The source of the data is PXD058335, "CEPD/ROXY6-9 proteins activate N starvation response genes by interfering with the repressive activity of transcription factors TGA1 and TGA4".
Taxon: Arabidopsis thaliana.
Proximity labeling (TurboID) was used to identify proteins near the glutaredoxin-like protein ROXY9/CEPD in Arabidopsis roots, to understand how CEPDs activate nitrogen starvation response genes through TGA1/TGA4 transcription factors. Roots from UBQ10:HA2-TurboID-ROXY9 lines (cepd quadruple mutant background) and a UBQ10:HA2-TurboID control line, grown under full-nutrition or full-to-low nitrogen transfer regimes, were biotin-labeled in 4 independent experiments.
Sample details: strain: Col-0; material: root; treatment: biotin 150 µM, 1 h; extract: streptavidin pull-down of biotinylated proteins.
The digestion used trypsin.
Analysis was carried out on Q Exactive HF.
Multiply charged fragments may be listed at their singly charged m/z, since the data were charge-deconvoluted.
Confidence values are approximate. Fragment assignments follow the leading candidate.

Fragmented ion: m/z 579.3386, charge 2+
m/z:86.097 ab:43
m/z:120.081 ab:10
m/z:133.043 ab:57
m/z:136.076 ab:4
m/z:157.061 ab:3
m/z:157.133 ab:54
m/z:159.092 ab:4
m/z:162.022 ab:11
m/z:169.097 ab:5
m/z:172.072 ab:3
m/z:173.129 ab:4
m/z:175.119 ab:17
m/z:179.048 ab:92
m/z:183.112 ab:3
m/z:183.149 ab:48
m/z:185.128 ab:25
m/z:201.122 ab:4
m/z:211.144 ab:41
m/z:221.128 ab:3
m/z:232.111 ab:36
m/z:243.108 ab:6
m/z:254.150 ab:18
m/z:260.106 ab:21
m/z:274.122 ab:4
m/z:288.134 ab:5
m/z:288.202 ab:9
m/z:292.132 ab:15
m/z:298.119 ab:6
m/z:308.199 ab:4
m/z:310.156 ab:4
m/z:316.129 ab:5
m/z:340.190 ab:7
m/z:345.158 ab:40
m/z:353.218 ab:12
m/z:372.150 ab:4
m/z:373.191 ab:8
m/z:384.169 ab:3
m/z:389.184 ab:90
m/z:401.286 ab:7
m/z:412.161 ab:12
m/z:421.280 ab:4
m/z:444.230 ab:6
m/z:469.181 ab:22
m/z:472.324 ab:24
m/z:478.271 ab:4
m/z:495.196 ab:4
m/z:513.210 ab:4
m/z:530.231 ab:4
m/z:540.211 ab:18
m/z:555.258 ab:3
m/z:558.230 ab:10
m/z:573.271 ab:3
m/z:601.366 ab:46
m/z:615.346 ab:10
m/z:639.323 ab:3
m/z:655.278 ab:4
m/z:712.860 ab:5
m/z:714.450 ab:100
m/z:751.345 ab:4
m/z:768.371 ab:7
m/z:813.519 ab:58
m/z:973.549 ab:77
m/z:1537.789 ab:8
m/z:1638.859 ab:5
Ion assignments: 86.097 imm. L/I | 133.043 imm. C(cam) | 157.133 a2 | 175.119 y1 | 185.128 b2 | 232.111 C[Carbamidomethyl]V-CO internal | 260.106 C[Carbamidomethyl]V internal | 274.122 LC[Carbamidomethyl] internal | 288.202 y2 | 345.158 b3 | 373.191 LC[Carbamidomethyl]V internal | 401.286 y3 | 444.230 b4 | 472.324 y4 | 478.271 y8-H2O²⁺ | 601.366 y5 | 714.450 y6 | 813.519 y7 | 973.549 y8
Best match: ALC[Carbamidomethyl]VLEAILR (99%)
Chemical formula: C51H92N14O14S; Monoisotopic mass: 1156.6638 Da; Mass error: -1.0 ppm; Matched intensity: 54%; Cleavages seen: 8 of 9; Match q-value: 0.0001; Precursor neutral mass: 1156.663 Da; Order taken from the database: A1-L2